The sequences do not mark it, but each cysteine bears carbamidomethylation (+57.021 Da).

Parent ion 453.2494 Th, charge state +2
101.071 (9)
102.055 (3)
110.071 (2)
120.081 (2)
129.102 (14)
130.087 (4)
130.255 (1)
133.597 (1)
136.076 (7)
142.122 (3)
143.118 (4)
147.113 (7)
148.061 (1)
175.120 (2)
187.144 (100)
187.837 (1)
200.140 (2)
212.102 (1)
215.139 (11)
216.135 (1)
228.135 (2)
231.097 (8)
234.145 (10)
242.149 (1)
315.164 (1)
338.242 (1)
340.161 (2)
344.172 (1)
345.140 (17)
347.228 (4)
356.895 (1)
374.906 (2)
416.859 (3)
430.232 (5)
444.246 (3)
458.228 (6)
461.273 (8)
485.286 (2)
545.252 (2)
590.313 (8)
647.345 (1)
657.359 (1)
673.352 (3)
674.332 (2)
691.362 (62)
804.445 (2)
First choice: TITENISK
Confidence in the match: confident
Competing matches: none close
PTMs: none; Calculated monoisotopic mass: 904.4866 Da; Error: -2.6 ppm; Bond coverage: 7 of 7; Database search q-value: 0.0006; Stretches of unproven order: none
Fragment annotation:
mz,ion
147.113,y1 +K
234.145,y2 +S
347.228,y3 +I
461.273,y4 +N
590.313,y5 +E
691.362,y6 +T
804.445,y7 +I
215.139,b2 +TI
129.102,y1-H2O
130.087,y1-NH3
216.135,y2-H2O
673.352,y6-H2O
674.332,y6-NH3
187.144,a2
444.246,precursor-H2O(2+)
200.140,int NI-CO
228.135,int NI
231.097,int TE
315.164,int NIS
345.140,int TEN
102.055,immonium E

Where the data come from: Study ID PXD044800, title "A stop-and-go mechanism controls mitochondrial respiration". Material from Saccharomyces cerevisiae was analysed. Experimental condition: material: mitochondria. Enzyme: trypsin. Acquired on Orbitrap Exploris 480.